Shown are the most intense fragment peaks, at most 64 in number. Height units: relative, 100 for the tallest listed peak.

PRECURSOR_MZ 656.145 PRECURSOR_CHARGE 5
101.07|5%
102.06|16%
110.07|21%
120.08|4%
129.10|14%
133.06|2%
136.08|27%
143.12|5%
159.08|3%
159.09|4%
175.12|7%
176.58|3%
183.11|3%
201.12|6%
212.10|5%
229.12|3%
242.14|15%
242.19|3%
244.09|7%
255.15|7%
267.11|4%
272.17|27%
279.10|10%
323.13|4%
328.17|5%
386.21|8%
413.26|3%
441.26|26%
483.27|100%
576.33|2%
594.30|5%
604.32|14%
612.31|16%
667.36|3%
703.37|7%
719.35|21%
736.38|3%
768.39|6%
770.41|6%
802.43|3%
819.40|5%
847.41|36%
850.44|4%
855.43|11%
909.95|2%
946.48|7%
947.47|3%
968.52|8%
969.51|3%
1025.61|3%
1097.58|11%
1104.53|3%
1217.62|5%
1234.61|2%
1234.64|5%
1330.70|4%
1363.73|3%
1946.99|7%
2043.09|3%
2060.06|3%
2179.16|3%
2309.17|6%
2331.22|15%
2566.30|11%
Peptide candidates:
  RNGLYDQVTGILKEEGAVVHELSGVEPNPR: near certain
Formula: C142H230N42O47 | Bond coverage: 22 of 29 | Source protein: Probable NADH-dependent butanol dehydrogenase 2 (yugK, O05240) | Order not fixed by the main ion series: R1-G3, T9-G10, E14-V18
Ions assigned:
101.07|5% = imm Q
102.06|16% = imm E
110.07|21% = imm H
120.08|4% = unassigned
129.10|14% = unassigned
133.06|2% = unassigned
136.08|27% = imm Y
143.12|5% = unassigned
159.08|3% = TG internal
159.09|4% = unassigned
175.12|7% = y(1)
176.58|3% = unassigned
183.11|3% = VT-H2O internal
201.12|6% = VT internal
212.10|5% = PN internal
229.12|3% = VE internal
242.14|15% = y(4)(2+)
242.19|3% = LK internal
244.09|7% = DQ internal
255.15|7% = y(2)-NH3
267.11|4% = HE internal
272.17|27% = y(2)
279.10|10% = YD internal
323.13|4% = unassigned
328.17|5% = b(3)
386.21|8% = y(3)
413.26|3% = a(4)
441.26|26% = b(4)
483.27|100% = y(4)
576.33|2% = a(5)
594.30|5% = y(5)-H2O
604.32|14% = b(5)
612.31|16% = y(5)
667.36|3% = y(12)(2+)
703.37|7% = unassigned
719.35|21% = b(6)
736.38|3% = unassigned
768.39|6% = y(7)
770.41|6% = b(21)(3+)
802.43|3% = unassigned
819.40|5% = unassigned
847.41|36% = b(7)
850.44|4% = b(15)-NH3(2+)
855.43|11% = y(8)
909.95|2% = y(17)(2+)
946.48|7% = b(8)
947.47|3% = unassigned
968.52|8% = y(9)
969.51|3% = unassigned
1025.61|3% = unassigned
1097.58|11% = y(10)
1104.53|3% = b(10)
1217.62|5% = b(11)
1234.61|2% = y(11)
1234.64|5% = unassigned
1330.70|4% = b(12)
1363.73|3% = unassigned
1946.99|7% = y(18)
2043.09|3% = b(19)
2060.06|3% = y(19)
2179.16|3% = unassigned
2309.17|6% = b(21)
2331.22|15% = y(22)
2566.30|11% = b(24)

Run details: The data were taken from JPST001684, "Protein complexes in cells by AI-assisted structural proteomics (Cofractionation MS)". organism=Bacillus subtilis subsp. subtilis str. 168. Sample conditions: strain: 168. Proteolytic enzyme: trypsin. Instrument = Q Exactive.